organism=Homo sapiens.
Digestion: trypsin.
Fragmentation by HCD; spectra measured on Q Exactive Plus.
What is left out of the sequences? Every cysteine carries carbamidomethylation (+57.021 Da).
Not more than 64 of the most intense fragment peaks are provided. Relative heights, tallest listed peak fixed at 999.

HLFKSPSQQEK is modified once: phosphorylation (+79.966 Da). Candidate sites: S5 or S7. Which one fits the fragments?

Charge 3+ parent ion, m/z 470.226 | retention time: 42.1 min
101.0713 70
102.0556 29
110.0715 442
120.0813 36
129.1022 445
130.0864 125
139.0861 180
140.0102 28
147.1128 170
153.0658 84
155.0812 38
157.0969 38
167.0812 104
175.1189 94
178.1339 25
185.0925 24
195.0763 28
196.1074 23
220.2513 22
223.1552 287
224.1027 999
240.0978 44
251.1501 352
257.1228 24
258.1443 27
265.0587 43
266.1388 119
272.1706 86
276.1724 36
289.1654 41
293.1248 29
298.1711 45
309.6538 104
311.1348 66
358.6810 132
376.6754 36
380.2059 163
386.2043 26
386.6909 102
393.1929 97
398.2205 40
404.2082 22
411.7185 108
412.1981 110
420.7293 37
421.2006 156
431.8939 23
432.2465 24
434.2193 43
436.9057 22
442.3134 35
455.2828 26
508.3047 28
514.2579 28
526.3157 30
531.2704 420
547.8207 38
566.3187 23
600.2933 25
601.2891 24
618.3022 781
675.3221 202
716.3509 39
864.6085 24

The site is S5: HLFKS(ph)PSQQEK. Judged by y6++ at 358.6810 and y6+ at 716.3509, the fit is to S5 and not to S7.

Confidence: 99%
What each peak is:
- 147.1128: y1+
- 404.2082: y3+
- 716.3509: y6+
- 358.6810: y6++
- 251.1501: b2+
- 398.2205: b3+
- 526.3157: b4+
- 129.1022: y1-H2O+
- 130.0864: y1-NH3+
- 258.1443: y2-H2O+
- 386.2043: y3-H2O+
- 514.2579: y4-H2O+
- 601.2891: y5-H2O+
- 393.1929: y7-H3PO4++
- 380.2059: b3-H2O+
- 508.3047: b4-H2O+
- 298.1711: b5-H3PO4++
- 223.1552: a2+
- 101.0713: imm(Q)
- 102.0556: imm(E)
- 110.0715: imm(H)
- 120.0813: imm(F)